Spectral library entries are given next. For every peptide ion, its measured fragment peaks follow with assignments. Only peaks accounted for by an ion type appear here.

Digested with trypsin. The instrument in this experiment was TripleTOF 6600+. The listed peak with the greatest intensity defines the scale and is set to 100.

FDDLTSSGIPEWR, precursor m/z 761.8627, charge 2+
BEGIN PEAKS
120.081 [11] = imm(F)
361.193 [11] = y2
378.128 [16] = b3
587.291 [100] = y4
757.395 [27] = y6
826.419 [11] = y7-H2O
844.431 [22] = y7
931.461 [55] = y8
1032.522 [70] = y9
1260.635 [16] = y11
END PEAKS
Assignment confidence: secure, 99%

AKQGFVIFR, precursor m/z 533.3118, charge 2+
BEGIN PEAKS
200.136 [16] = b2
328.198 [16] = b3
432.221 [9] = internal QGFV
524.799 [9] = p-NH3^2
614.329 [6] = b6-NH3
631.368 [9] = b6
681.416 [6] = y5
738.433 [34] = y6
744.441 [6] = b7
866.484 [76] = y7
1065.617 [100] = p
END PEAKS
Assignment confidence: probable, 95%

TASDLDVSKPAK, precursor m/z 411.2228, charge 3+
BEGIN PEAKS
129.101 [7] = y1-H2O
145.096 [46] = a2
173.094 [24] = b2
315.200 [8] = y3
405.553 [8] = p-NH3^3
429.256 [20] = y8^2
530.287 [100] = y10^2
629.401 [9] = y6
744.424 [26] = y7
857.498 [4] = y8
1130.606 [24] = y11
1231.649 [27] = p
END PEAKS
Assignment confidence: secure, 99%